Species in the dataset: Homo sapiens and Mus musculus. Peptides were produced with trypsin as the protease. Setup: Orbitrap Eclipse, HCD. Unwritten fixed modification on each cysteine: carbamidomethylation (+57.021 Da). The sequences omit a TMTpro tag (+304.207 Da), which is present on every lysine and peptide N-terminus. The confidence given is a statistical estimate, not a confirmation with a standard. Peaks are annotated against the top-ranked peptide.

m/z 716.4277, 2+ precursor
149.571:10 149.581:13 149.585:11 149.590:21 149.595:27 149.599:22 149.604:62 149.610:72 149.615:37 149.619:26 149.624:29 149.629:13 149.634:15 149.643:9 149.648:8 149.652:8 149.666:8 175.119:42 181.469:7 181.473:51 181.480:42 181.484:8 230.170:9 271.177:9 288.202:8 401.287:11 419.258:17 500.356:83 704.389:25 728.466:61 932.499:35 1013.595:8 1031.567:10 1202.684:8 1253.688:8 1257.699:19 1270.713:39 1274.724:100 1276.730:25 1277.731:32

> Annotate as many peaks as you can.
y(4) (500.356) | y(6) (728.466) | y(1) (175.119) | b(6) (932.499) | b(4) (704.389) | b(1) (419.258) | y(3) (401.287) | b(7) (1031.567) | y(2)-NH3 (271.177) | y(2) (288.202) | y(9) (1013.595)

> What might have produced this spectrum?
NLGDLDVLLR
Confidence: 0.99

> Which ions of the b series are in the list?
b1, b4, b6 and b7.

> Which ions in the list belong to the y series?
y1, y2, y3, y4, y6 and y9.

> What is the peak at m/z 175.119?
It is y(1) at m/z 175.119: the last residue (R), charge 1+.